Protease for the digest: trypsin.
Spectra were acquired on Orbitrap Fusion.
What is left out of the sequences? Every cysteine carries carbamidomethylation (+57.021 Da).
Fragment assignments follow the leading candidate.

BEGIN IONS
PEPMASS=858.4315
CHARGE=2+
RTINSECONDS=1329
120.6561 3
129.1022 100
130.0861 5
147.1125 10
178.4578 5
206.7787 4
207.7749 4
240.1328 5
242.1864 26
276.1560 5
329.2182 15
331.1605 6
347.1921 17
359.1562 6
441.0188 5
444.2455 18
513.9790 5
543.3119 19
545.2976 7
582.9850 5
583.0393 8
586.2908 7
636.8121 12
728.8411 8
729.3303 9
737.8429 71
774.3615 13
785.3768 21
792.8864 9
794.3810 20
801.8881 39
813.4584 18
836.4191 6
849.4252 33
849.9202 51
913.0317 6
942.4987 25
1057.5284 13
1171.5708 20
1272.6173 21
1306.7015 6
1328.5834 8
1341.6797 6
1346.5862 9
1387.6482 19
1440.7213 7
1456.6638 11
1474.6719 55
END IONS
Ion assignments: y1-H2O at 129.1022, y13^2+ at 737.8429, y13 at 1474.6719, precursor-NH3^2+ at 849.9202, y14^2+ at 801.8881, precursor-H2O^2+ at 849.4252, b2 at 242.1864, y8 at 942.4987, b14^2+ at 785.3768, y11 at 1272.6173, y10 at 1171.5708, y5 at 543.3119, y12 at 1387.6482, b4 at 444.2455, y7 at 813.4584, y3 at 347.1921, b3 at 329.2182, b7 at 774.3615, y9 at 1057.5284, y11^2+ at 636.8121, y13-H2O at 1456.6638, y1 at 147.1125, y14-H2O^2+ at 792.8864, y13-NH3^2+ at 729.3303, y13-H2O^2+ at 728.8411, b5 at 545.2976, b13 at 1440.7213, y10^2+ at 586.2908, int. KSD at 331.1605, y1-NH3 at 130.0861, y2 at 276.1560
Best match: LKSDTNDENRPVAEK, 99%
Formula: C70H118N22O28 | Precursor mass error: -0.1 ppm | Intensity explained: 86% | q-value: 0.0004 | Order not shown by the fragments: N9-R10, P11-V12